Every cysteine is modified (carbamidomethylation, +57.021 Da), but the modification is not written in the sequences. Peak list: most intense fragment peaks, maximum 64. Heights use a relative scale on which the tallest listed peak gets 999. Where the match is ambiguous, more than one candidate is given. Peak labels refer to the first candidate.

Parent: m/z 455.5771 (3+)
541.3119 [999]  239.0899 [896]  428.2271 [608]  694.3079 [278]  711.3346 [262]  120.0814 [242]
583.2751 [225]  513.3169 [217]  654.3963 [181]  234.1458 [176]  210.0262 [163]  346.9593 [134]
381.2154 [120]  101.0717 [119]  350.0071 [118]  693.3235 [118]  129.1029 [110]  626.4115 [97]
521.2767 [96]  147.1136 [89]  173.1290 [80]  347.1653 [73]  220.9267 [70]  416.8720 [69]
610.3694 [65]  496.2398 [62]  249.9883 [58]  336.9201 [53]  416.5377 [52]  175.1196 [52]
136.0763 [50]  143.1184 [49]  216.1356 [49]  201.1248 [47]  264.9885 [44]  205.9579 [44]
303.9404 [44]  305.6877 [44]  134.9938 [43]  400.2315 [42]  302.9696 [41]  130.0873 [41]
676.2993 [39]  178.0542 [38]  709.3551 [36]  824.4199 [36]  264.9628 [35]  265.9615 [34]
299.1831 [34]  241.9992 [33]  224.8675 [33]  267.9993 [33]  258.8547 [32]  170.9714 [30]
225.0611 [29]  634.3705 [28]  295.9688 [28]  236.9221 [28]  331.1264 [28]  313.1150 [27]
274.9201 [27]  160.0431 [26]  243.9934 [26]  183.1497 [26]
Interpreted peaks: {"101.0717": "imm(Q)", "120.0814": "imm(F)", "129.1029": "y1-18", "130.0873": "y1-17", "147.1136": "y1", "216.1356": "y2-18", "234.1458": "y2", "299.1831": "b3", "313.1150": "internal-QSD-18", "331.1264": "internal-QSD", "347.1653": "y6-18^2+", "381.2154": "y3", "400.2315": "a4", "428.2271": "b4", "496.2398": "y4", "513.3169": "a5", "541.3119": "b5", "583.2751": "y5", "654.3963": "b6", "693.3235": "y6-18", "694.3079": "y6-17", "711.3346": "y6", "824.4199": "y7"}
Putative IDs:
- RAAELIQSDFSK | 99%
Modified residues: none
Elemental formula: C59H97N17O20
Monoisotopic mass: 1363.7096 Da
Explained intensity: 58%
Backbone bonds with an ion: 9 of 11
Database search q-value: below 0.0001
Precursor neutral mass: 1363.709 Da
Residues the ladder does not order: R1-A3

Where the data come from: Digested with trypsin. Recorded on Q Exactive.